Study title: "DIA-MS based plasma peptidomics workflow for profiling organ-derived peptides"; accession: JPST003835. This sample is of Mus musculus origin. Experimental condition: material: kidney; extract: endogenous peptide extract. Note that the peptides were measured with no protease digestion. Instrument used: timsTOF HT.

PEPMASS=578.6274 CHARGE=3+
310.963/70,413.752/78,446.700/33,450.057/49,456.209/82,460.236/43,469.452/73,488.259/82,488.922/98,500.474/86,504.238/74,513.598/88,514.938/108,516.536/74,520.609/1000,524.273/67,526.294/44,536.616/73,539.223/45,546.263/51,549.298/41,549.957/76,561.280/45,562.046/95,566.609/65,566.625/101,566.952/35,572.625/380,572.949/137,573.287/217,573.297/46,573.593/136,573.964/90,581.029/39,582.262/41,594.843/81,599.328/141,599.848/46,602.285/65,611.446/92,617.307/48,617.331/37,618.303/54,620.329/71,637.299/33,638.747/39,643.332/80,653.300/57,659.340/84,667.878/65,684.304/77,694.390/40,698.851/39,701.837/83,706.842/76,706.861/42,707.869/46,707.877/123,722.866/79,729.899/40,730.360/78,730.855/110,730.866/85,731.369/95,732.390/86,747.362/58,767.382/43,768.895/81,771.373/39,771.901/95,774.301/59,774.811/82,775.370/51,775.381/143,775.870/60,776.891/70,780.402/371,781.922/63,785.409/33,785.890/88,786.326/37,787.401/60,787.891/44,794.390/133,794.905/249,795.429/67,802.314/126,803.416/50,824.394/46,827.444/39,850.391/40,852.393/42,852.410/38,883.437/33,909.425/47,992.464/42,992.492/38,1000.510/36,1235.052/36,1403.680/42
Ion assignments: y13+++ 488.259; y14+++ 520.609; y10++ 549.298; prec-H2O+++ 572.625; prec-NH3+++ 572.949; prec-NH3+++ M+1 573.287; y6 617.307; b6 637.299; b13++ 701.837; y13-H2O++ 722.866; b14++ 730.360; b14++ M+1 730.855; b14++ M+1 730.866; b14++ M+2 731.369; y14-NH3++ 771.901; y14++ 780.402; b15-H2O++ 785.409; b15-NH3++ 785.890; b15++ 794.390; y8 827.444
Best hit: SSPEHVNRPINGNGKQ
Estimated probability: 90%
Chemical formula: C71H116N26O25 | Calculated monoisotopic mass: 1732.8605 Da | Precursor mass error: -0.1 ppm | Intensity explained: 38% | Bond coverage: 8 of 15 | Observed mass: 1732.860 Da | Order not shown by the fragments: E4-V6, N7-R8, P9-I10, N11-N13